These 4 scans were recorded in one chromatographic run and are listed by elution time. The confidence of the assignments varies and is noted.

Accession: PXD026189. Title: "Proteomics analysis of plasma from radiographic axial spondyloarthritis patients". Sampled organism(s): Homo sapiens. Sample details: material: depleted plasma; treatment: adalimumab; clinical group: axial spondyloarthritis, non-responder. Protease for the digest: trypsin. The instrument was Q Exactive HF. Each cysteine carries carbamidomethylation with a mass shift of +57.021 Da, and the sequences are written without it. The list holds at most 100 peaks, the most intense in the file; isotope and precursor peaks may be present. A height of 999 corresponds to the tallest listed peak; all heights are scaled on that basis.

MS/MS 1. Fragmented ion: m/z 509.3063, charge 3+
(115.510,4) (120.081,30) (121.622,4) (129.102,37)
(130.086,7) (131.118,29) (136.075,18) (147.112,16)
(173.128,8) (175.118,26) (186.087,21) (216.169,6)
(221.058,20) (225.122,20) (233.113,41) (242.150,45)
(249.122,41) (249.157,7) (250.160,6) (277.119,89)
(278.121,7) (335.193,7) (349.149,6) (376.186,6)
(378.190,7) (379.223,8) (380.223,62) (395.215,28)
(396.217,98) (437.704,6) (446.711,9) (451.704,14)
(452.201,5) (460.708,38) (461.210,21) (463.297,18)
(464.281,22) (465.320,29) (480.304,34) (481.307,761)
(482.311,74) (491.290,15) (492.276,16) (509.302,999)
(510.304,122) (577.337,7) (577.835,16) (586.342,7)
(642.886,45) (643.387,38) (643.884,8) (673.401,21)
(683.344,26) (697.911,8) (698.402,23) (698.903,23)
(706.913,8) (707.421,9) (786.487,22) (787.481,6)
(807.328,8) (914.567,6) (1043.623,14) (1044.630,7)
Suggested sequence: IQIQEKLQQ[+0.9840]LKR
Match confidence: fair
Competing matches: IQIQEKLQ[+0.9840]QLKR [speculative]
Localization is not certain.
Protein: Apolipoprotein B-100 (APOB, P04114)
Marked peaks for the leading candidate: 175.118 [y(1)], 673.401 [y(5)], 786.487 [y(6)], 1043.623 [y(8)], 586.342 [y(9)++], 642.886 [y(10)++], 706.913 [y(11)++], 242.150 [b(2)], 491.290 [b(8)++], 577.337 [y(9)-H2O++], 577.835 [y(9)-NH3++], 697.911 [y(11)-H2O++], 698.402 [y(11)-NH3++], 225.122 [b(2)-NH3], 643.387 [y(10)++ isotope], 643.884 [y(10)++ 2nd isotope], 698.903 [y(11)-NH3++ isotope], 1044.630 [y(8) isotope]

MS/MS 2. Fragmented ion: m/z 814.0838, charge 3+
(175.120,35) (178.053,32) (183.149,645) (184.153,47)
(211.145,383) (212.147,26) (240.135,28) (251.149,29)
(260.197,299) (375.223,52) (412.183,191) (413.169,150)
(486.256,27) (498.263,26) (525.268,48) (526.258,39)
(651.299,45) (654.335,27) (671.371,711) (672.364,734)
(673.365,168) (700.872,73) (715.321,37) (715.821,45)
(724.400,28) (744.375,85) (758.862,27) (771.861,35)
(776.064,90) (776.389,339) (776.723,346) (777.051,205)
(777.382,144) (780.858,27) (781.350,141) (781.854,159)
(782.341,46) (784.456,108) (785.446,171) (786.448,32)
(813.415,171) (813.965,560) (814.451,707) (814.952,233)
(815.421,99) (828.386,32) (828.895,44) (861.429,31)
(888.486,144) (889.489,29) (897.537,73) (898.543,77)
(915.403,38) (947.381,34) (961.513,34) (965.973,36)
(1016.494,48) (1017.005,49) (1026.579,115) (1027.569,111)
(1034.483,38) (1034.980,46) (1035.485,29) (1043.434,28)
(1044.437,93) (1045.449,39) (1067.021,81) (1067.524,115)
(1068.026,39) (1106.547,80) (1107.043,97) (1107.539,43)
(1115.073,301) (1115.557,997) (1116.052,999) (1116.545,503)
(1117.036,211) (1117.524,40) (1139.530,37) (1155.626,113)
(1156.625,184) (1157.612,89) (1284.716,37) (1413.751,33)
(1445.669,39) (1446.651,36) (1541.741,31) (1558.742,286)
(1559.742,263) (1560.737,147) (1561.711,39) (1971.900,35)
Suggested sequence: LPPTTTCQQQ[+0.9840]KEELLPAQ[+0.9840]DIK
Match confidence: fair
Competing matches: LPPTTTCQ[+0.9840]QQKEELLPAQ[+0.9840]DIK [speculative]; LPPTTTCQQ[+0.9840]QKEELLPAQ[+0.9840]DIK [speculative]
Localization is not certain.
Protein: Complement factor B (CFB, P00751)
Marked peaks for the leading candidate: 260.197 [y(2)], 375.223 [y(3)], 672.364 [y(6)], 785.446 [y(7)], 898.543 [y(8)], 1027.569 [y(9)], 1156.625 [y(10)], 1284.716 [y(11)], 1413.751 [y(12)], 965.973 [y(16)++], 1016.494 [y(17)++], 1067.021 [y(18)++], 1115.557 [y(19)++], 776.389 [y(20)+++], 211.145 [b(2)], 771.861 [b(13)++], 828.386 [b(14)++], 486.256 [y(4)-H2O], 654.335 [y(6)-H2O], 1106.547 [y(19)-H2O++], 183.149 [a(2)], 413.169 [internal PAQ[+0.9840]D], 184.153 [a(2) isotope], 212.147 [b(2) isotope], 673.365 [y(6) isotope], 776.723 [y(20)+++ isotope], 777.051 [y(20)+++ 2nd isotope], 777.382 [y(20)+++ 3rd isotope], 786.448 [y(7) isotope], 828.895 [b(14)++ isotope], 1067.524 [y(18)++ isotope], 1068.026 [y(18)++ 2nd isotope], 1107.043 [y(19)-H2O++ isotope], 1107.539 [y(19)-H2O++ 2nd isotope], 1116.052 [y(19)++ isotope], 1116.545 [y(19)++ 2nd isotope]

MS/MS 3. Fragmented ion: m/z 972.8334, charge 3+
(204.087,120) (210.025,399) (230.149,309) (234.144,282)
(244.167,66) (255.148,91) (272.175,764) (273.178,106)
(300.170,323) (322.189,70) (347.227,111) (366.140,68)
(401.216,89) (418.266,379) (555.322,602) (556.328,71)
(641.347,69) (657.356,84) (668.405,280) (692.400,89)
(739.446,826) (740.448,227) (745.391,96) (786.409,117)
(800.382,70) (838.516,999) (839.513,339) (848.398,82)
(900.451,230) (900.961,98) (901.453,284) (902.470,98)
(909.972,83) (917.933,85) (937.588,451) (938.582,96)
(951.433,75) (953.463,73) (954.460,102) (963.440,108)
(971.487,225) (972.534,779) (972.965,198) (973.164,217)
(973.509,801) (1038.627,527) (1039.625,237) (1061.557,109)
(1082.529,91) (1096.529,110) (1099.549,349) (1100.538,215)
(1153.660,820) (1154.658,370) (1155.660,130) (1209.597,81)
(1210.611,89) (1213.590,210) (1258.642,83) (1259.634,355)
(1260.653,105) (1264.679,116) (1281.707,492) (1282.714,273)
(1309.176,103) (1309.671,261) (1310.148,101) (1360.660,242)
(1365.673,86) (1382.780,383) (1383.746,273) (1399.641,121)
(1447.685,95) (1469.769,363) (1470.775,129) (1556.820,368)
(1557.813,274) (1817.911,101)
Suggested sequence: WITKQQ[+0.9840]NAQGGFSSTQDTVVALHALSK
Match confidence: tentative
Competing matches: WITKQ[+0.9840]QNAQGGFSSTQDTVVALHALSK [tentative]; WITKQQN[+0.9840]AQGGFSSTQDTVVALHALSK [speculative]
Localization is not certain.
Protein: Alpha-2-macroglobulin (A2M, P01023)
Marked peaks for the leading candidate: 234.144 [y(2)], 347.227 [y(3)], 418.266 [y(4)], 555.322 [y(5)], 668.405 [y(6)], 739.446 [y(7)], 838.516 [y(8)], 937.588 [y(9)], 1038.627 [y(10)], 1153.660 [y(11)], 1281.707 [y(12)], 641.347 [y(12)++], 1382.780 [y(13)], 1469.769 [y(14)], 1556.820 [y(15)], 1817.911 [y(18)], 1258.642 [y(24)++], 1309.176 [y(25)++], 300.170 [b(2)], 401.216 [b(3)], 786.409 [b(6)], 900.451 [b(7)], 1099.549 [b(9)], 1213.590 [b(11)], 1360.660 [b(12)], 1447.685 [b(13)], 1264.679 [y(12)-NH3], 953.463 [b(8)-H2O], 954.460 [b(8)-NH3], 1082.529 [b(9)-NH3], 272.175 [a(2)], 230.149 [internal TK], 273.178 [a(2) isotope], 556.328 [y(5) isotope], 740.448 [y(7) isotope], 839.513 [y(8) isotope], 1039.625 [y(10) isotope], 1154.658 [y(11) isotope], 1155.660 [y(11) 2nd isotope], 1282.714 [y(12) isotope], 1309.671 [y(25)++ isotope], 1470.775 [y(14) isotope], 1557.813 [y(15) isotope]

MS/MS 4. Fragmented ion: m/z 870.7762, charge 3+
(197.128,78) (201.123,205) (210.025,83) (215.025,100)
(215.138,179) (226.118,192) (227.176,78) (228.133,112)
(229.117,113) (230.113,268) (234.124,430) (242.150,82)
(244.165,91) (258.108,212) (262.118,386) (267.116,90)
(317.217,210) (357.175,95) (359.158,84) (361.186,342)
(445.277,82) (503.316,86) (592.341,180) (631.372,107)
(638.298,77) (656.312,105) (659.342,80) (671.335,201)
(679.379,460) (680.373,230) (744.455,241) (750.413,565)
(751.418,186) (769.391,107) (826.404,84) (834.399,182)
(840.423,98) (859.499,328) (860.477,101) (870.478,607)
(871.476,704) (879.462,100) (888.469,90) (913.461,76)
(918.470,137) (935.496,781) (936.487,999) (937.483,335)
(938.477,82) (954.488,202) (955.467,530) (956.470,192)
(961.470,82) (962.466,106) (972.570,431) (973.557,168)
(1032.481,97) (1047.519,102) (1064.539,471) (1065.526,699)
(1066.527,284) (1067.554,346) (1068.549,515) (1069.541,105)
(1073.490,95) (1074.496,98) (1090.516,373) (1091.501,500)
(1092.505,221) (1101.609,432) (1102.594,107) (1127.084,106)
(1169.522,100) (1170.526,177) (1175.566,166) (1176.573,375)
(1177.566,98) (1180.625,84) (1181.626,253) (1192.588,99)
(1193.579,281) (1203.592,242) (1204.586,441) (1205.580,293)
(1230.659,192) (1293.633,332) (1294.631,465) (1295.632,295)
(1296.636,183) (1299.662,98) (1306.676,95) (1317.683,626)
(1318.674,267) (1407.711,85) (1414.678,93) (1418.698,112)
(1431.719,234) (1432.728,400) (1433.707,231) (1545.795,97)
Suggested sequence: DKAQ[+0.9840]NLYQELLTQEGQASFQGLK
Match confidence: tentative
Competing matches: DKAQN[+0.9840]LYQELLTQEGQASFQGLK [tentative]
Localization is not certain.
Protein: Apolipoprotein B-100 (APOB, P04114)
Marked peaks for the leading candidate: 317.217 [y(3)], 445.277 [y(4)], 592.341 [y(5)], 679.379 [y(6)], 750.413 [y(7)], 935.496 [y(9)], 1064.539 [y(10)], 1192.588 [y(11)], 1293.633 [y(12)], 671.335 [b(6)], 834.399 [b(7)], 962.466 [b(8)], 1091.501 [b(9)], 1204.586 [b(10)], 1317.683 [b(11)], 659.342 [b(11)++], 1418.698 [b(12)], 918.470 [y(9)-NH3], 1047.519 [y(10)-NH3], 1175.566 [y(11)-NH3], 226.118 [b(2)-H2O], 1073.490 [b(9)-H2O], 1299.662 [b(11)-H2O], 357.175 [internal Q[+0.9840]NL], 359.158 [internal TQE], 751.418 [y(7) isotope], 1074.496 [b(9)-H2O isotope], 1092.505 [b(9) isotope], 1205.580 [b(10) isotope], 1294.631 [y(12) isotope], 1295.632 [y(12) 2nd isotope], 1296.636 [y(12) 3rd isotope]